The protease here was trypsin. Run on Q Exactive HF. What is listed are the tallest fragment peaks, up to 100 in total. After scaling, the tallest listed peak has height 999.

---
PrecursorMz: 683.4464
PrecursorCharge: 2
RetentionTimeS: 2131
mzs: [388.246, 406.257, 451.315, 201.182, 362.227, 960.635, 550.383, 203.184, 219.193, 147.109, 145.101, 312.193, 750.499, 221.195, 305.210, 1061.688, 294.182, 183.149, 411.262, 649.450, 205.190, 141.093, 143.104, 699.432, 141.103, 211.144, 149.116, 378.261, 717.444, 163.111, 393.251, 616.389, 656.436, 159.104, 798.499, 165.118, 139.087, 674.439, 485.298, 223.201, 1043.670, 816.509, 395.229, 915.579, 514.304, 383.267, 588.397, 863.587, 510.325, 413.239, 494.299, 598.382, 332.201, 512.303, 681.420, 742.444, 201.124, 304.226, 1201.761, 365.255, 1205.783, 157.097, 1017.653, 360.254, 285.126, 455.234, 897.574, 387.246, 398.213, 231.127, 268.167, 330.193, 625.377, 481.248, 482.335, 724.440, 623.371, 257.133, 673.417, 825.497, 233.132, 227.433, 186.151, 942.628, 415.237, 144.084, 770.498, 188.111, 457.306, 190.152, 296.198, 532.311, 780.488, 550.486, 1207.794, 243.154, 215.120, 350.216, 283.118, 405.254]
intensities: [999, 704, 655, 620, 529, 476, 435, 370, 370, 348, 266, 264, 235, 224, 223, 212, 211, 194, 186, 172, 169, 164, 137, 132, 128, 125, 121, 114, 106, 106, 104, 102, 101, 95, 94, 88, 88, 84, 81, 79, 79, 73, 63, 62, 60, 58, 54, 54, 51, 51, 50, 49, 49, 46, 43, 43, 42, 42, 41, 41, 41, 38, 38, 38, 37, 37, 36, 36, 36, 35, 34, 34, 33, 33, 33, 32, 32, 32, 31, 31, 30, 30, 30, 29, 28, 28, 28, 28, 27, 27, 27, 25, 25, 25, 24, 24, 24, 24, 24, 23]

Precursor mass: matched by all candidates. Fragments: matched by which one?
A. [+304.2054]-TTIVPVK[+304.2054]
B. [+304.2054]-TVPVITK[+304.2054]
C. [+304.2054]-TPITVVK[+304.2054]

[+304.2054]-TPITVVK[+304.2054], option C. Matched b and y ions by option: 6 for A, 4 for B and 11 for C.

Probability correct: 0.99
Ion assignments: 406.257 = b(1), 451.315 = y(1), 960.635 = y(6), 550.383 = y(2), 312.193 = int. PIT, 750.499 = y(4), 305.210 = cleaved tag, 294.182 = int. PIT-H2O, 649.450 = y(3), 699.432 = b(4)-H2O, 378.261 = a(1), 717.444 = b(4), 616.389 = b(3), 798.499 = b(5)-H2O, 674.439 = prec-H2O 2+, 485.298 = b(2)-H2O, 816.509 = b(5), 915.579 = b(6), 588.397 = a(3), 863.587 = y(5), 510.325 = int. PITVV, 598.382 = b(3)-H2O, 897.574 = b(6)-H2O, 942.628 = y(6)-H2O